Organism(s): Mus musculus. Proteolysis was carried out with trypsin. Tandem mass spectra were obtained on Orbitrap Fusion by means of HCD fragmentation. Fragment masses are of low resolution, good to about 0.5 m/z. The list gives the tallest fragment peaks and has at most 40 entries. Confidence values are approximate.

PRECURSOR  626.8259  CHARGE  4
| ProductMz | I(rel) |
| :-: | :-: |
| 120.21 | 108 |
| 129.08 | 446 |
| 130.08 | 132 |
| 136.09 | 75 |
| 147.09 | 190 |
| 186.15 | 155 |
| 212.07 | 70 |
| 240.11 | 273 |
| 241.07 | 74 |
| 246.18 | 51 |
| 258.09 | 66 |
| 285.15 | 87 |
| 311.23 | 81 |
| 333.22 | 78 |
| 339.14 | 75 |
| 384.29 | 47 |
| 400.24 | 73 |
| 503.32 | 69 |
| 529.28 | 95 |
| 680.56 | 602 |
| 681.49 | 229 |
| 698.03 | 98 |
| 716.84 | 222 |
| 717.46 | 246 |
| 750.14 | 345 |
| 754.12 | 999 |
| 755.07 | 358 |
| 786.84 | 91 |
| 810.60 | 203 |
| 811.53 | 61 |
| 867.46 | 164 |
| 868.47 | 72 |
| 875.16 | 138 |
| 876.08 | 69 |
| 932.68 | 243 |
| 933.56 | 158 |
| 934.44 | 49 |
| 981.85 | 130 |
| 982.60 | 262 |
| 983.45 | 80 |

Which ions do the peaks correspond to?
[(147.09, "y1 +K"), (246.18, "y2 +V"), (333.22, "y3 +S"), (680.56, "y11 2+"), (754.12, "y12 2+ +F"), (503.32, "y12 3+"), (810.60, "y13 2+ +I"), (875.16, "y14 2+ +E"), (932.68, "y15 2+ +D"), (981.85, "y16 2+ +V"), (698.03, "y17 3+ +K"), (716.84, "y18 3+ +G"), (750.14, "y19 3+ +V"), (258.09, "b2 +EQ"), (129.08, "y1-H2O"), (240.11, "b2-H2O"), (339.14, "b3-H2O"), (867.46, "b8-H2O"), (120.21, "Imm-F"), (136.09, "Imm-Y")]

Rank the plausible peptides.
EQVGKVDEIFGQLRDFYFSVK - very high, 99%

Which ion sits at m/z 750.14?
The signal at m/z 750.14 is annotated y19 3+: the last 19 residues (VGKVDEIFGQLRDFYFSVK), charge 3+.